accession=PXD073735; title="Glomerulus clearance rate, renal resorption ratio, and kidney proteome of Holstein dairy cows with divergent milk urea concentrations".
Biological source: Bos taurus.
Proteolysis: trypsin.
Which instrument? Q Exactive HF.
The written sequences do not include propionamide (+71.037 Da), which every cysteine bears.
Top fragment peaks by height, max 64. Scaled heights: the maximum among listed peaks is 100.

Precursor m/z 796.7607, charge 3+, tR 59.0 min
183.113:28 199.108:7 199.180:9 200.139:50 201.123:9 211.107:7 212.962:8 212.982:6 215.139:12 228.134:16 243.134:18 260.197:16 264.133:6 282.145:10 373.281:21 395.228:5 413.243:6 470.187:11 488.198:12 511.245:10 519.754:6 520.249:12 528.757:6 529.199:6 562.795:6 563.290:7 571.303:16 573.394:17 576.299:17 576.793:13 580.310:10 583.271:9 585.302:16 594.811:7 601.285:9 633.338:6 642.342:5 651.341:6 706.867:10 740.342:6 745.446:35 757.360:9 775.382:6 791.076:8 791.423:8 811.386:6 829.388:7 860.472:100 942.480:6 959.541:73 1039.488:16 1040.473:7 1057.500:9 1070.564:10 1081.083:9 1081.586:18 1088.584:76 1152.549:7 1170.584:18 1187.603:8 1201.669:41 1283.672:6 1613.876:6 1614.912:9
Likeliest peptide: QVGNM(ox)TKPTTIIEVN(deam)GDTVIIK
How sure: fairly confident
Mods: oxidation on M5 and deamidation on N15
Molecular formula: C103H178N26O36S
Calculated mass: 2387.2618 Da
Mass error: -0.6 ppm
Intensity explained: 70%
Cleavages seen: 10 of 21
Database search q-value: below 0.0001
Observed mass: 2387.260 Da
Order not shown by the fragments: Q1-V2, G3-K7, P8-I11, G16-D17, T18-V19, I21-K22
Identified fragments:
- internal TV-H2O, 183.113
- internal PT, 199.108
- a2, 200.139
- internal TV, 201.123
- b2-NH3, 211.107
- internal TI, 215.139
- b2, 228.134
- internal IE, 243.134
- y2, 260.197
- y3, 373.281
- b10-H2O++, 528.757
- y5, 573.394
- b11-H2O++, 585.302
- b12-NH3++, 642.342
- b13-NH3++, 706.867
- y7, 745.446
- b7-H2O, 757.360
- b7, 775.382
- p-NH3+++, 791.076
- y8, 860.472
- y9, 959.541
- b10-NH3, 1057.500
- y10-H2O, 1070.564
- y20++, 1081.083
- y20++ M+1, 1081.586
- y10, 1088.584
- b11-NH3, 1170.584
- b11, 1187.603
- y11, 1201.669
- b12-NH3, 1283.672